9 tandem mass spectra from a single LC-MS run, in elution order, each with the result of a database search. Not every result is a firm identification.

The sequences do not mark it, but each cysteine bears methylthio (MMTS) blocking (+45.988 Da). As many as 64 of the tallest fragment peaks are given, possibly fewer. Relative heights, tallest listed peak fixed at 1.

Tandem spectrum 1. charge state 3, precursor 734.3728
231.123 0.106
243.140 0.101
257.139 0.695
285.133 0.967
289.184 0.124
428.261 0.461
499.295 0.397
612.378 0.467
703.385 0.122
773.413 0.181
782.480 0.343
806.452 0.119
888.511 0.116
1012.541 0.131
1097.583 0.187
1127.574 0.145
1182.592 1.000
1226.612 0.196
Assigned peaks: 428.26 [y4]; 499.30 [y5 +A]; 612.38 [y6 +I]; 782.48 [y8 +GL]; 1012.54 [y10 +DD]; 1127.57 [y11 +D]
Likeliest peptide: MKHGTYDKLDDDGLIAPGVR - strong
PTMs: none | Chemical formula: C95H153N27O31S | Matched intensity: 33% | Taxon: Saccharomyces cerevisiae

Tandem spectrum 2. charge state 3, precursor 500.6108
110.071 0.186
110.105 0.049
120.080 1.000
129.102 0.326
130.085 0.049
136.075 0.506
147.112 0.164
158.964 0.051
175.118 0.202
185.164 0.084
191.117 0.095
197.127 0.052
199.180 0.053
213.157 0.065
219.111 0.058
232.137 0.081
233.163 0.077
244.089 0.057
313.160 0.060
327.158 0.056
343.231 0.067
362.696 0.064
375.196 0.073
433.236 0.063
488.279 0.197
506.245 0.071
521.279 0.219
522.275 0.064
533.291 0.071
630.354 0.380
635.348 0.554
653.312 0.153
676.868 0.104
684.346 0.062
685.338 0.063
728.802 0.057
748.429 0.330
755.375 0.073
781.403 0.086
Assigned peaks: 175.12 [y1 +R]; 375.20 [y3 +AE]; 488.28 [y4 +L]; 635.35 [y5 +F]; 748.43 [y6 +I]; 676.87 [y11++]; 653.31 [b5]; 327.16 [b5++]; 433.24 [b7++ +VI]; 185.16 [int(VI-CO)]; 213.16 [int(VI)]; 506.25 [int(PDRH)]; 110.07 [imm. H]; 120.08 [imm. F]
Likeliest peptide: FPDRHVIFLAER - very strong
PTMs: none | Chemical formula: C70H106N20O17 | Matched intensity: 52% | Taxon: Saccharomyces cerevisiae

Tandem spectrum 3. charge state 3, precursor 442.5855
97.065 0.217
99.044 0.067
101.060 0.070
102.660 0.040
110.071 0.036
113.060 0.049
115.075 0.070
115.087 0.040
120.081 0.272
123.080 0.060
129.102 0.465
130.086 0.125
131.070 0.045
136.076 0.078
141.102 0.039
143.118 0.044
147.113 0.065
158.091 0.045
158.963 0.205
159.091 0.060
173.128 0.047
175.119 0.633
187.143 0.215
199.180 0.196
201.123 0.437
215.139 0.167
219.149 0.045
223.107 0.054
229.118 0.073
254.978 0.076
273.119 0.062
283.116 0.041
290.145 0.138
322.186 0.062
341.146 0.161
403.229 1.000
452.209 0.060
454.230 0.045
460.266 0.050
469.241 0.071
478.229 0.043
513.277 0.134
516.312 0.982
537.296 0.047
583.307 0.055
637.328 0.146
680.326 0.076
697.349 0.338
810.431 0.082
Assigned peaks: 175.12 [y1 +R]; 290.15 [y2 +D]; 403.23 [y3 +L]; 516.31 [y4 +L]; 229.12 [b2 +DL]; 583.31 [b5 +KPE]; 697.35 [b6 +N]; 810.43 [b7 +I]; 158.09 [y1-NH3]; 273.12 [y2-NH3]; 680.33 [b6-NH3]; 201.12 [a2]; 341.15 [int(PEN)]; 454.23 [int(PENI)]; 469.24 [int(KPEN)]
Likeliest peptide: DLKPENILLDR - very strong
PTMs: none | Chemical formula: C58H100N16O19 | Matched intensity: 55% | Taxon: Saccharomyces cerevisiae

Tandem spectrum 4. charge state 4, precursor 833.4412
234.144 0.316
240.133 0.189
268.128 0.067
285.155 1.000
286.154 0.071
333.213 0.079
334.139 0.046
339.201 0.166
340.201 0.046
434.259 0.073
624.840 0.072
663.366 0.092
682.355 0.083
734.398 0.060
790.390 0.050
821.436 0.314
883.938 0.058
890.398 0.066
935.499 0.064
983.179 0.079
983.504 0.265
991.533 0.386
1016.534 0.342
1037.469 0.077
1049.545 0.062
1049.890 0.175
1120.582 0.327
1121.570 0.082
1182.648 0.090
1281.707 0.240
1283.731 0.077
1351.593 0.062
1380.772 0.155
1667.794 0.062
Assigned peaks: 234.14 [y2 +SK]; 333.21 [y3 +V]; 434.26 [y4 +T]; 663.37 [y6 +TQ]; 734.40 [y7 +A]; 821.44 [y8 +S]; 991.53 [y10 +GL]; 1120.58 [y11 +E]; 624.84 [y12++ +K]; 682.36 [y13++ +D]; 790.39 [y15++ +TD]; 983.18 [y28+++]; 285.16 [b3 +GQV]; 268.13 [b3-NH3]
Likeliest peptide: GQVVGSIIALDRQEVVSTDDKEGLSATQTVSK - strong
PTMs: none | Chemical formula: C140H240N40O53 | Matched intensity: 56% | Taxon: Saccharomyces cerevisiae

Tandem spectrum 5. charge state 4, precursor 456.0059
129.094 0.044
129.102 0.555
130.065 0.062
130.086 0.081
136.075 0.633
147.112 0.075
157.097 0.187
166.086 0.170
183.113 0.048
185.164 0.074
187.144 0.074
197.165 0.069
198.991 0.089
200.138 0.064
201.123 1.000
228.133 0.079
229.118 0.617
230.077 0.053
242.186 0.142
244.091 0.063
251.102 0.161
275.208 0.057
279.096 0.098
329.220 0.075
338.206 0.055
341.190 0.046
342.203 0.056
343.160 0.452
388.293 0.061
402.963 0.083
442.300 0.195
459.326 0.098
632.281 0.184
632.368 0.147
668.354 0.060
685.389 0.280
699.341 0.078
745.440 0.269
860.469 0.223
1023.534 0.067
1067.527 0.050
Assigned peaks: 147.11 [y1 +K]; 275.21 [y2 +K]; 388.29 [y3 +L]; 632.37 [y5 +ED]; 745.44 [y6 +L]; 860.47 [y7 +D]; 1023.53 [y8 +Y]; 242.19 [b2 +KI]; 329.22 [b3 +S]; 442.30 [b4 +L]; 685.39 [b6 +QD]; 129.10 [y1-H2O]; 130.09 [y1-NH3]; 668.35 [b6-NH3]; 136.08 [imm. Y]
Likeliest peptide: KISLQDIYDLEDLKK - very strong
PTMs: none | Chemical formula: C82H137N19O27 | Matched intensity: 42% | Taxon: Saccharomyces cerevisiae

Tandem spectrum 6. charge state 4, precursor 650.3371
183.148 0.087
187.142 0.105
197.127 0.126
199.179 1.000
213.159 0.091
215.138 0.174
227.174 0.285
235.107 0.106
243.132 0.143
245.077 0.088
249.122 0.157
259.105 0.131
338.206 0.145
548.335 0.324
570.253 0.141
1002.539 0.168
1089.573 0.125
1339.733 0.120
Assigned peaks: 548.34 [y5]; 1002.54 [y9]; 1089.57 [y10 +S]; 1339.73 [y12 +HL]; 227.17 [b2 +LL]; 338.21 [b3-H2O]; 199.18 [a2]; 215.14 [int(LE-CO)]; 243.13 [int(LE)]; 245.08 [int(DE)]
Likeliest peptide: LLEFDENVELGHLSPDELSSVKK - weak

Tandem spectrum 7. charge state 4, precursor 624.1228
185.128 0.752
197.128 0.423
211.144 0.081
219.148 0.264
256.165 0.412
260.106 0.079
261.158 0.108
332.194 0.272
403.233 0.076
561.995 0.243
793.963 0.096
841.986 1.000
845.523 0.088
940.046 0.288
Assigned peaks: 845.52 [y7]; 841.99 [y15++]; 940.05 [y17++ +PV]; 185.13 [b2 +AL]; 256.17 [b3 +A]; 197.13 [int(VP)]; 261.16 [int(IF)]; 332.19 [int(AIF)]
Likeliest peptide: ALAIFVPVPSLAGFHKVQTKLTR - weak

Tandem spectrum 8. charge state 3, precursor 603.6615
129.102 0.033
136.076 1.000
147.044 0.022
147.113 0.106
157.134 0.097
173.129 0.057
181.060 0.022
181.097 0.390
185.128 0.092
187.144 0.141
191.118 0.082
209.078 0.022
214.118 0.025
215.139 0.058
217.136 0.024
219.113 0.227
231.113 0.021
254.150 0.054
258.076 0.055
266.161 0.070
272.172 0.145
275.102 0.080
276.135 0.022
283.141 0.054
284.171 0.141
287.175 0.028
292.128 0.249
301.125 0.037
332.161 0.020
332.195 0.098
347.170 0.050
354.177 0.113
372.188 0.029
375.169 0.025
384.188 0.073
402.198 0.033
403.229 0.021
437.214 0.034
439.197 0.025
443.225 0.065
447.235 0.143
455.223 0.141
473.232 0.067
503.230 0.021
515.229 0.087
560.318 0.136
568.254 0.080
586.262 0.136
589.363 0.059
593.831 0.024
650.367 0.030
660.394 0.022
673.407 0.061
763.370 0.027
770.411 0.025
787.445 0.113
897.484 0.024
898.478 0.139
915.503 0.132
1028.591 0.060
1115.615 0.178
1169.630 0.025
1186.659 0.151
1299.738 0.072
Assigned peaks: 147.11 [y1 +K]; 284.17 [y2 +H]; 447.24 [y3 +Y]; 560.32 [y4 +L]; 673.41 [y5 +L]; 787.45 [y6 +N]; 915.50 [y7 +Q]; 1028.59 [y8 +L]; 1115.62 [y9 +S]; 1186.66 [y10 +A]; 593.83 [y10++]; 1299.74 [y11 +L]; 292.13 [b2 +YQ]; 439.20 [b3 +F]; 129.10 [y1-H2O]; 266.16 [y2-H2O]; 770.41 [y6-NH3]; 898.48 [y7-NH3]; 1169.63 [y10-NH3]; 275.10 [b2-NH3]; 763.37 [b7-H2O]; 157.13 [int(AL-CO)]; 185.13 [int(AL)]; 191.12 [int(FA-CO)]; 219.11 [int(FA)]; 276.14 [int(QF)]; 332.20 [int(FAL)]; 347.17 [int(QFA)]; 443.23 [int(SLQN)]; 136.08 [imm. Y]
Likeliest peptide: YQFALASLQNLLYHK - very strong
PTMs: none | Chemical formula: C86H129N21O22 | Matched intensity: 63% | Taxon: Saccharomyces cerevisiae

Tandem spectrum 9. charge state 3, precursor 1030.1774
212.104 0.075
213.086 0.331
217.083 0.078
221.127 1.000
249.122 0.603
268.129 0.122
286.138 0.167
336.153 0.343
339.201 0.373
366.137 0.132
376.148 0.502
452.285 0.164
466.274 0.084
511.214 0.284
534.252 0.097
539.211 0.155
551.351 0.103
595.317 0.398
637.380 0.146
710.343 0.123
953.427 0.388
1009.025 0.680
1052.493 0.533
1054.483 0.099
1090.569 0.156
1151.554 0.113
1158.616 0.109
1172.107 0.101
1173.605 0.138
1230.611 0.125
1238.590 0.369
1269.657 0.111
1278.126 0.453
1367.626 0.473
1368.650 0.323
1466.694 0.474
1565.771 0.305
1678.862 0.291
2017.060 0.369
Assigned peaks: 466.27 [y3 +RYK]; 595.32 [y4 +E]; 710.34 [y5 +D]; 953.43 [y7 +NE]; 1052.49 [y8 +V]; 1151.55 [y9 +V]; 1238.59 [y10 +S]; 1367.63 [y11 +E]; 1466.69 [y12 +V]; 1565.77 [y13 +V]; 1678.86 [y14 +L]; 2017.06 [y17 +PLQ]; 1009.03 [y17++]; 1090.57 [y18++ +Y]; 1278.13 [y21++ +PDY]; 249.12 [b2 +TF]; 336.15 [b3 +S]; 534.25 [b5 +PT]; 1368.65 [y23-NH3++]; 221.13 [a2]; 213.09 [int(PD)]; 268.13 [int(SPT-H2O)]; 286.14 [int(SPT)]; 339.20 [int(PLQ)]; 376.15 [int(PDY)]; 452.29 [int(PLQL)]; 539.21 [int(PDYY)]; 551.35 [int(PLQLV)]
Likeliest peptide: TFSPTPDYYPLQLVVESVVNEDERYK - very strong
PTMs: none | Chemical formula: C141H210N32O46 | Matched intensity: 87% | Taxon: Saccharomyces cerevisiae

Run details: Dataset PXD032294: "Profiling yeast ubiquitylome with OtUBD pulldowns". This sample is of Saccharomyces cerevisiae origin. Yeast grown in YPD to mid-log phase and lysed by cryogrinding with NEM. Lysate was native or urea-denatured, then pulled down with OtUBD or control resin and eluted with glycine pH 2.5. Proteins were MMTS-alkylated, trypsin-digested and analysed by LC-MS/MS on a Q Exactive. Sample conditions: material: whole cell lysate, affinity pulldown eluate; medium: YPD; time: mid-exponential phase. Enzyme used for proteolysis: trypsin. The measurements were made on Q Exactive.